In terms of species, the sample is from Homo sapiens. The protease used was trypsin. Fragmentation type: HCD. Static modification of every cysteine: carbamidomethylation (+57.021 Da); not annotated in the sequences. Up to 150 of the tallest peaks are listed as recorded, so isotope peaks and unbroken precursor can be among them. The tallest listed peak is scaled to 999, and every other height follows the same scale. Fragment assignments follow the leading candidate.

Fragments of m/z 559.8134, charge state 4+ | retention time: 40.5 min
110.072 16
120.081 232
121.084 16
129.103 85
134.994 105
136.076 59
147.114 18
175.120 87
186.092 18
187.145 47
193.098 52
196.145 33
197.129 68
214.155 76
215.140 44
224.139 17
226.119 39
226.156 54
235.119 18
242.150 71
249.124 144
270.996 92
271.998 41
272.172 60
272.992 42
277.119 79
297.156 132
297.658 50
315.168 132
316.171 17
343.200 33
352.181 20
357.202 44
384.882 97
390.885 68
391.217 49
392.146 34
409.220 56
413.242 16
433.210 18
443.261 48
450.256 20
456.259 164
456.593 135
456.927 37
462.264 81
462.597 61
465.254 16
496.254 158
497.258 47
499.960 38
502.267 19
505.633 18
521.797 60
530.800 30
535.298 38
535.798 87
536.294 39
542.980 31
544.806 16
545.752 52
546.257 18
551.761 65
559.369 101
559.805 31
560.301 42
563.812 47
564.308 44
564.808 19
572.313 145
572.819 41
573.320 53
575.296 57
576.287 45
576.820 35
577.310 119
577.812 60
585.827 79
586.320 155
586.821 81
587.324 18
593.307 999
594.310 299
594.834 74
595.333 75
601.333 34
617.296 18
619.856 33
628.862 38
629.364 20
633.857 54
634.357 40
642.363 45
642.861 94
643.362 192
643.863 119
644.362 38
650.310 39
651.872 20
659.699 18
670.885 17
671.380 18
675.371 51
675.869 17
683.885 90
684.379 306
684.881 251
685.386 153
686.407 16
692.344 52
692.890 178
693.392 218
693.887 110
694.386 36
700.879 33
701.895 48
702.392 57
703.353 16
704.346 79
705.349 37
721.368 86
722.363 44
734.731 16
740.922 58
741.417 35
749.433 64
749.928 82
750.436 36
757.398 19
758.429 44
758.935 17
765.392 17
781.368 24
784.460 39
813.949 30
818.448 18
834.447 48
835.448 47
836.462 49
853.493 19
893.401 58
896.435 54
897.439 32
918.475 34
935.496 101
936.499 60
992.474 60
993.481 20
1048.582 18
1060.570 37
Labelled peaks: {"110.072": "imm(H)", "120.081": "imm(F)", "121.084": "imm(F) M+1", "175.120": "y1", "187.145": "int. TI-CO", "197.129": "int. TI-H2O", "214.155": "a2", "215.140": "int. TI", "224.139": "b2-H2O", "226.119": "int. QP", "235.119": "int. PH", "242.150": "b2", "297.156": "y5++", "297.658": "y5++ M+1", "343.200": "int. TLQ", "352.181": "y6-H2O++", "409.220": "y3", "496.254": "y4", "497.258": "y4 M+1", "535.298": "b10-H2O++", "535.798": "b10-NH3++", "536.294": "b10-NH3++ M+1", "575.296": "y5-H2O", "576.287": "y5-NH3", "585.827": "b11-H2O++", "586.320": "b11-NH3++", "586.821": "b11-NH3++ M+1", "587.324": "b11-NH3++ M+2", "593.307": "y5", "594.310": "y5 M+1", "594.834": "b11++", "595.333": "b11++ M+1", "642.363": "b12-H2O++", "642.861": "b12-NH3++", "692.890": "b13-H2O++", "693.392": "b13-H2O++ M+1", "693.887": "b13-H2O++ M+2", "694.386": "b13-H2O++ M+3", "701.895": "b13++", "702.392": "b13++ M+1", "703.353": "y6-H2O", "704.346": "y6-NH3", "705.349": "y6-NH3 M+1", "721.368": "y6", "749.433": "b14-H2O++", "749.928": "b14-NH3++", "750.436": "b14-NH3++ M+1", "758.429": "b14++", "758.935": "b14++ M+1", "813.949": "b15-NH3++", "834.447": "y7", "835.448": "y7 M+1", "836.462": "b8-NH3", "853.493": "b8", "918.475": "y8-NH3", "935.496": "y8", "936.499": "y8 M+1", "1048.582": "y9"}
Suggested sequence: QLAVRPSTPHTITLQPSSFR
Certainty: 99%
Next best: none close
Modifications: none
Elemental formula: C99H162N30O29
Monoisotopic mass: 2235.2124 Da
Precursor error: +5.4 ppm
Bond coverage: 10 of 19
Protein match: Sterol regulatory element-binding protein cleavage-activating protein (SCAP, Q12770)
Protein positions: 477-496
Measured neutral mass: 2235.224 Da
Stretches of unproven order: Q1-L2, A3-T8, P9-T11, S18-F19